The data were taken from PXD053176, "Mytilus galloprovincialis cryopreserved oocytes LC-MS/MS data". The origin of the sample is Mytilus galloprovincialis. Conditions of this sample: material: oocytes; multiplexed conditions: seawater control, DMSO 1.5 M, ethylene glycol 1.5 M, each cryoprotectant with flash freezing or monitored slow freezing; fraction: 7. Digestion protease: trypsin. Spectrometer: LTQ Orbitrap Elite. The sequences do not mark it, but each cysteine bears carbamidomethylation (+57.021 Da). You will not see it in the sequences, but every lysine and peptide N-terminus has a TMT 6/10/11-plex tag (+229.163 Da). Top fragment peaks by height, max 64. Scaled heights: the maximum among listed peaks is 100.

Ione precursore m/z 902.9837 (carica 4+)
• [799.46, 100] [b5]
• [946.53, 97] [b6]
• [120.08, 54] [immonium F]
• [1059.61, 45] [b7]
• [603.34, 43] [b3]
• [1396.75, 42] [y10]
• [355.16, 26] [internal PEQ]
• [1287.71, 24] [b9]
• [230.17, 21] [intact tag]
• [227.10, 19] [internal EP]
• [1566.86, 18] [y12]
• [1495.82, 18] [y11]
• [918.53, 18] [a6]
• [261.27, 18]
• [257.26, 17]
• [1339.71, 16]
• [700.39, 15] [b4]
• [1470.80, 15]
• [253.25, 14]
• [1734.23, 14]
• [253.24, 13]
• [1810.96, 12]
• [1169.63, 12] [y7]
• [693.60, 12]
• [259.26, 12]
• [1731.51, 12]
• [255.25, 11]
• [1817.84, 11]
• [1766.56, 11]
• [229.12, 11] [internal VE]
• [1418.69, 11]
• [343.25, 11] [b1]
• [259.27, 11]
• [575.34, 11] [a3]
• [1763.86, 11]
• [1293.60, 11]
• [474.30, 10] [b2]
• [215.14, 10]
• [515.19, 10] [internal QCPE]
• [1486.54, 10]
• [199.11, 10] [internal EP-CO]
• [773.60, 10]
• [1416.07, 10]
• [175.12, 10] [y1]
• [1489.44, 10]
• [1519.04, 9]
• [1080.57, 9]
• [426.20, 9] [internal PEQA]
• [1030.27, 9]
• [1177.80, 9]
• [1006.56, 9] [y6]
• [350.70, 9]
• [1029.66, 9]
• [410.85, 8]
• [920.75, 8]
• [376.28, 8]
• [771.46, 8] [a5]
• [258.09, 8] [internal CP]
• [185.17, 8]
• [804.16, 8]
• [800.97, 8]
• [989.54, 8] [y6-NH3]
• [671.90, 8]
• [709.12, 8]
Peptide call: IMEPVFLVEIQCPEQAVGGIYSCLNKR
Conf.: 0.99
Close rivals: none
Chemical formula: C155[13C]8H264N38[15N]2O45S3 | Monoisotopic mass: 3607.8970 Da | Precursor mass error: +2.4 ppm | Bonds covered: 14 of 26 | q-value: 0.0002 | Organism: Mytilus galloprovincialis | Precursor neutral mass: 3607.906 Da | Stretches of unproven order: V8-E9, I10-Q15, G18-I20, S22-K26